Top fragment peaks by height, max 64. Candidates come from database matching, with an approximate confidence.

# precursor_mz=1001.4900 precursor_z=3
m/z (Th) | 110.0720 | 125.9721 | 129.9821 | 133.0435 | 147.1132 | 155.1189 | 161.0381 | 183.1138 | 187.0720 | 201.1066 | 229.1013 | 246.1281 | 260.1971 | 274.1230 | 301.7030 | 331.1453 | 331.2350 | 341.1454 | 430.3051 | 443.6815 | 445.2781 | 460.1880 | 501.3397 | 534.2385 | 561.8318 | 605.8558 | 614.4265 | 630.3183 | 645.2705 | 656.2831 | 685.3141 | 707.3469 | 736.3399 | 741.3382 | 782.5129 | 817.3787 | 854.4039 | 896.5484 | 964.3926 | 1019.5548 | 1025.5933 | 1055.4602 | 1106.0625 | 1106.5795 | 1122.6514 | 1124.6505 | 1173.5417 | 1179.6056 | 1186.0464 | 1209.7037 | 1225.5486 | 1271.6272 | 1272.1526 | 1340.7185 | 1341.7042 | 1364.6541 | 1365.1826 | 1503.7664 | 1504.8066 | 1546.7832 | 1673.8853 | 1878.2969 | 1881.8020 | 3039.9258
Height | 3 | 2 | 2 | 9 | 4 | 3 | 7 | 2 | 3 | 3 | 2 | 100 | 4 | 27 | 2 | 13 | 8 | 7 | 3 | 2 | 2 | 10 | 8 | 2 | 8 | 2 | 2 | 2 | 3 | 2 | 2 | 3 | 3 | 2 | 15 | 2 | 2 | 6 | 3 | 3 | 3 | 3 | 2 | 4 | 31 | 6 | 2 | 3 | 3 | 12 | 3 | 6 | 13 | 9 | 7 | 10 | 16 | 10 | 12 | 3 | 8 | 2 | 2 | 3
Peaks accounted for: [(147.1132, "y1"), (260.1971, "y2"), (331.2350, "y3"), (430.3051, "y4"), (501.3397, "y5"), (614.4265, "y6"), (782.5129, "y8"), (896.5484, "y9"), (1025.5933, "y10"), (1122.6514, "y11"), (561.8318, "y11^2"), (1209.7037, "y12"), (1340.7185, "y13"), (1503.7664, "y14"), (1673.8853, "y16"), (1106.0625, "y21^2"), (1179.6056, "y22^2"), (1272.1526, "y24^2"), (1365.1826, "y26^2"), (274.1230, "b2"), (331.1453, "b3"), (460.1880, "b4"), (645.2705, "b6"), (964.3926, "b9"), (656.2831, "b12-H2O^2"), (741.3382, "b14-H2O^2"), (133.0435, "a1"), (246.1281, "a2"), (187.0720, "internal GE"), (341.1454, "internal PEN"), (110.0720, "imm(H)")]
What it could be:
  C(+57.02)IGEGQFGDVHQ(+0.98)GIYMSPENPALAVAIK, high
Mods: carbamidomethylation on C1 and deamidation on Q12
Calculated monoisotopic mass: 3001.4314 Da
Precursor mass error: +5.6 ppm
Backbone bonds with an ion: 20 of 27
Protein: Focal adhesion kinase 1 (PTK2, Q05397)
Measured neutral mass: 3001.448 Da

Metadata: The sample derives from Homo sapiens. Recorded for this sample: material: cell line. For digestion, trypsin was used. MS/MS fragmentation: HCD.